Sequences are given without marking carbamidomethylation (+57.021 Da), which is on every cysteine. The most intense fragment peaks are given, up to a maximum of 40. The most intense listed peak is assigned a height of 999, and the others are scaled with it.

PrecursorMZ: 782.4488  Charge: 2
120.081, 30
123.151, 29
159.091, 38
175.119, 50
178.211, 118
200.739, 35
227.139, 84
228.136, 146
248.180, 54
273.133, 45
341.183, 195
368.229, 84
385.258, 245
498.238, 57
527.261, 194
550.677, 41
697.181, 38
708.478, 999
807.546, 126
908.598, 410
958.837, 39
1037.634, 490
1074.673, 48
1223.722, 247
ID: (+42.01)-ALNWETVPLLPLR
Confidence: 99%
Modifications: acetylation on the N-terminus
Molecular formula: C74H118N18O19
Theoretical neutral mass: 1562.8821 Da
Share of listed intensity explained: 86%
Bond coverage: 8 of 12
Observed mass: 1562.883 Da
Assigned peaks:
120.081, 30 [unknown]
123.151, 29 [unknown]
159.091, 38 [imm. W]
175.119, 50 [y1]
178.211, 118 [unknown]
200.739, 35 [unknown]
227.139, 84 [b2]
228.136, 146 [int(LN)]
248.180, 54 [unknown]
273.133, 45 [unknown]
341.183, 195 [b3]
368.229, 84 [y3-NH3]
385.258, 245 [y3]
498.238, 57 [unknown]
527.261, 194 [b4]
550.677, 41 [unknown]
697.181, 38 [unknown]
708.478, 999 [y6]
807.546, 126 [y7]
908.598, 410 [y8]
958.837, 39 [unknown]
1037.634, 490 [y9]
1074.673, 48 [unknown]
1223.722, 247 [y10]

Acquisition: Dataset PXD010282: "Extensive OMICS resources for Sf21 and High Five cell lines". Organisms in this study: Spodoptera frugiperda and Trichoplusia ni. Recorded for this sample: strain: High Five; material: cells; extract: tryptic peptides, high pH reversed-phase prefractionated; method: MaxQuant Andromeda peak list, HCD FTMS. For digestion, trypsin was used. Peaks come from MaxQuant's processed lists, in which most multiply charged fragments are given as 1+.